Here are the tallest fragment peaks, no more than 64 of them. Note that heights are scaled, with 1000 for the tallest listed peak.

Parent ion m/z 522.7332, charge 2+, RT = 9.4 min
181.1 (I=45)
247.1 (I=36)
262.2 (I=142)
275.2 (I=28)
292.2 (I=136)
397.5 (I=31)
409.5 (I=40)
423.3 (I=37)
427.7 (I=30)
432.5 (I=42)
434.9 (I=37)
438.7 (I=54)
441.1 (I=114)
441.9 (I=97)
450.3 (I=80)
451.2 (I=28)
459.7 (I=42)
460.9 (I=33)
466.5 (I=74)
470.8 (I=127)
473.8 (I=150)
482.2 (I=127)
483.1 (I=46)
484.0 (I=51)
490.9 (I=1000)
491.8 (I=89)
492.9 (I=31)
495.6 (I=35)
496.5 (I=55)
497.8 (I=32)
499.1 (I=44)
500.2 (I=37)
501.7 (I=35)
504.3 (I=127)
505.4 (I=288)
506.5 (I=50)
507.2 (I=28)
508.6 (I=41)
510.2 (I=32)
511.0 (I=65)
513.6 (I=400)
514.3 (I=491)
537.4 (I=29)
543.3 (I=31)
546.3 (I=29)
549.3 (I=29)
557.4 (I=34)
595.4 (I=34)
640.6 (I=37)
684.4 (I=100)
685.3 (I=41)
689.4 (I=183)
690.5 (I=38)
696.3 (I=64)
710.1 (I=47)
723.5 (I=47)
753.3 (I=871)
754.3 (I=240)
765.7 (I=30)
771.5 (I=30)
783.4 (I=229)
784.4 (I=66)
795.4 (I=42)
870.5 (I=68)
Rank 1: YKGM[Oxidation]VC[Carbamidomethyl]DR
ID confidence: 99%
Elemental formula: C42H69N13O14S2
Calculated monoisotopic mass: 1043.4528 Da
Backbone bonds with an ion: 5 of 7
Observed mass: 1043.452 Da
Explained peaks: 292.2: b(2); 450.3: y(3); 451.2: y(3) M+1; 513.6: p-H2O²⁺; 549.3: y(4); 595.4: b(5); 696.3: y(5); 753.3: y(6); 754.3: y(6) M+1; 870.5: b(7)

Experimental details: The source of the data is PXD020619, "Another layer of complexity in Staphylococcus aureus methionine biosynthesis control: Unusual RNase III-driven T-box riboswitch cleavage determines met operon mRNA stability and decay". The material is from Staphylococcus aureus subsp. aureus str. Newman. The sample: strain: Newman; material: cells; medium: chemically defined medium without methionine; treatment: methionine addition after methionine deprivation; dose: 10 mM methionine; time: 60 min after methionine addition; method: Orbitrap Elite, label-free. The proteins had been digested by trypsin. Precursors were fragmented using CID. Fragment masses are of low resolution, good to about 0.5 m/z.